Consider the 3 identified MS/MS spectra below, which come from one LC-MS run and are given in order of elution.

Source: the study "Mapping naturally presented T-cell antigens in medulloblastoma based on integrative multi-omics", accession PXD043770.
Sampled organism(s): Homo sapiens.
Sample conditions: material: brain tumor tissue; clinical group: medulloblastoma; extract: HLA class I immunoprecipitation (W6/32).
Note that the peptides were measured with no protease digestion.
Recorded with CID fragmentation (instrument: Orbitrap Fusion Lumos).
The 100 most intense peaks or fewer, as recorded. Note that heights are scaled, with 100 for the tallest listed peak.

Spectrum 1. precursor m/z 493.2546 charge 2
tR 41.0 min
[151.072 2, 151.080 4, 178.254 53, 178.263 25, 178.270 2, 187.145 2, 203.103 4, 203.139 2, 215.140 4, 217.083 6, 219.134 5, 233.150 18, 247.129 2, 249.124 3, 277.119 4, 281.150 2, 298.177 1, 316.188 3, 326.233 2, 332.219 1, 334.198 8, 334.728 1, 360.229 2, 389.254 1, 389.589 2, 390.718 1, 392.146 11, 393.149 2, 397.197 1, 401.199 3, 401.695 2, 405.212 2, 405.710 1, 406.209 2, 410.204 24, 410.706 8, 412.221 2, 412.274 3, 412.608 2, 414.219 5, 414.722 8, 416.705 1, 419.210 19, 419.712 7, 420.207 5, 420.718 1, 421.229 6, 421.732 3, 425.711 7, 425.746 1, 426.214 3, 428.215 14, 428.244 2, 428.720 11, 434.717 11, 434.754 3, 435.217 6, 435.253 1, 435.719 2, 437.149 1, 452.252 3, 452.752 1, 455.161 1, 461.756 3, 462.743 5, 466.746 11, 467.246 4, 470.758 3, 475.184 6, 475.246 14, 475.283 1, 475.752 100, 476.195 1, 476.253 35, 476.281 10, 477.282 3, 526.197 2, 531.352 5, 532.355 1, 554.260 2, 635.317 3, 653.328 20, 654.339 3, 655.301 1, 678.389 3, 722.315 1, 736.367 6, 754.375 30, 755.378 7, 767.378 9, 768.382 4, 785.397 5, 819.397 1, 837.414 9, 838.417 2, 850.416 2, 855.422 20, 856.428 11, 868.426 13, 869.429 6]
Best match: GSYM(ox)AKLTV (prob. 90%)
Formula: C43H72N10O14S | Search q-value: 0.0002 | Taxon: Homo sapiens | Observed mass: 984.495 Da | Stretches of unproven order: G1-S2
Interpreted peaks: 219.134 y2, 332.219 y3, 412.221 y7-18(2+), 421.229 y7(2+), 421.732 y7(2+) iso1, 425.711 b8-18(2+), 426.214 b8-18(2+) iso1, 434.717 b8(2+), 435.217 b8(2+) iso1, 435.719 b8(2+) iso2, 437.149 b4-18, 455.161 b4, 526.197 b5, 531.352 y5, 532.355 y5 iso1, 678.389 y6, 767.378 b7, 768.382 b7 iso1, 850.416 b8-18, 868.426 b8, 869.429 b8 iso1
Probably mixed in: SLHDTVTTL, charge 2, m/z 493.76; its peaks: 233.150 y2, 334.198 y3, 554.260 b5, 653.328 b6, 754.375 b7, 855.422 b8

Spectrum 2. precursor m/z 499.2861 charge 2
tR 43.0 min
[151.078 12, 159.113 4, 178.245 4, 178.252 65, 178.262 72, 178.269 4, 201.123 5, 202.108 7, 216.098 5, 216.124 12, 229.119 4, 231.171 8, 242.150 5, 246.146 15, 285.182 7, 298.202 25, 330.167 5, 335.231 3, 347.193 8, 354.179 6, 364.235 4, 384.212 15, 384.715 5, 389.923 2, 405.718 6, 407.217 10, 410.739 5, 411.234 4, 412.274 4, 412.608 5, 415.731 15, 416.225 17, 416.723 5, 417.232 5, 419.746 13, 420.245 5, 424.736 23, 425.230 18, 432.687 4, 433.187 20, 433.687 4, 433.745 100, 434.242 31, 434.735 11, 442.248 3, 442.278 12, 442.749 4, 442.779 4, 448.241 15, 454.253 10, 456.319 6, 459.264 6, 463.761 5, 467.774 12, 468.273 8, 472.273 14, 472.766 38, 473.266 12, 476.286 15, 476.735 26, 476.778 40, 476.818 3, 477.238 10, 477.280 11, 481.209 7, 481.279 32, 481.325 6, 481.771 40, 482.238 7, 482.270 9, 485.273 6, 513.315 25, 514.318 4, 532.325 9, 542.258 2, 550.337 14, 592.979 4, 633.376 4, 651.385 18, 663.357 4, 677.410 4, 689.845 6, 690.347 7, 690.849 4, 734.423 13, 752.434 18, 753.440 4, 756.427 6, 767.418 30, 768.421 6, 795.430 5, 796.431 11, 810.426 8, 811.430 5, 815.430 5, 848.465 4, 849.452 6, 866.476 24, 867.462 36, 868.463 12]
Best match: ILHSVTTNL (prob. 99%)
Formula: C44H76N12O14 | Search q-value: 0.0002 | Taxon: Homo sapiens | Observed mass: 996.558 Da | Stretches of unproven order: L2-H3, S4-V5
Interpreted peaks: 229.119 y2-17, 246.146 y2, 330.167 y3-17, 347.193 y3, 364.235 b3, 424.736 b8-18(2+), 425.230 b8-17(2+), 433.745 b8(2+), 442.749 y8(2+), 448.241 y4, 532.325 b5-18, 550.337 b5, 633.376 b6-18, 651.385 b6, 734.423 b7-18, 752.434 b7, 753.440 b7 iso1, 848.465 b8-18, 849.452 b8-17, 866.476 b8, 867.462 y8-17, 868.463 y8-17 iso1

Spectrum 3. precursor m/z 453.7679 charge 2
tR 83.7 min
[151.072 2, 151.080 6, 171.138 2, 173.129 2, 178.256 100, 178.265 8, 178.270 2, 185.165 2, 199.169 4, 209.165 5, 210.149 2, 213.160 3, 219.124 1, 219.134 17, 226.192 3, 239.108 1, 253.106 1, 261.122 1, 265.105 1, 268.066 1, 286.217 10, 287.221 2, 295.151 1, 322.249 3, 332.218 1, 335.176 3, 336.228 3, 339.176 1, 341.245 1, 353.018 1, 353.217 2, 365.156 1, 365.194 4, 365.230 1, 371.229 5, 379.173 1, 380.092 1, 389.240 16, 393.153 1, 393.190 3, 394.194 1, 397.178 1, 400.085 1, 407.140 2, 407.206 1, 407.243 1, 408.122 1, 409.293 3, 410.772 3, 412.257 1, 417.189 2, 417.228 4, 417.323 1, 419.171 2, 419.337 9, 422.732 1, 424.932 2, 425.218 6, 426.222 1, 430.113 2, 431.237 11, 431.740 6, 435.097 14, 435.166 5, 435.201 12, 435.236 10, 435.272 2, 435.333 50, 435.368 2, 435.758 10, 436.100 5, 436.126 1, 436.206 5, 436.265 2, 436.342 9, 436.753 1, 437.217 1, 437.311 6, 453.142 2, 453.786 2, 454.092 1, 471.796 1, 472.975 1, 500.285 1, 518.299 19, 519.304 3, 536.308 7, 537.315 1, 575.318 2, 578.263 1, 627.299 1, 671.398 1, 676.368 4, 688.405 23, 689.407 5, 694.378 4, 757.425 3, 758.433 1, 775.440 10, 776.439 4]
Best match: IVSAFGLSI (prob. 99%)
Formula: C43H71N9O12 | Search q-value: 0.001 | Taxon: Homo sapiens | Observed mass: 905.521 Da | Stretches of unproven order: I1-V2, S3-A4
Interpreted peaks: 185.165 a2, 213.160 b2, 219.134 y2, 332.218 y3, 353.217 b4-18, 371.229 b4, 389.240 y4, 500.285 b5-18, 518.299 b5, 519.304 b5 iso1, 536.308 y5, 537.315 y5 iso1, 575.318 b6, 676.368 y7-18, 688.405 b7, 689.407 b7 iso1, 694.378 y7, 757.425 b8-18, 758.433 b8-18 iso1, 775.440 b8, 776.439 b8 iso1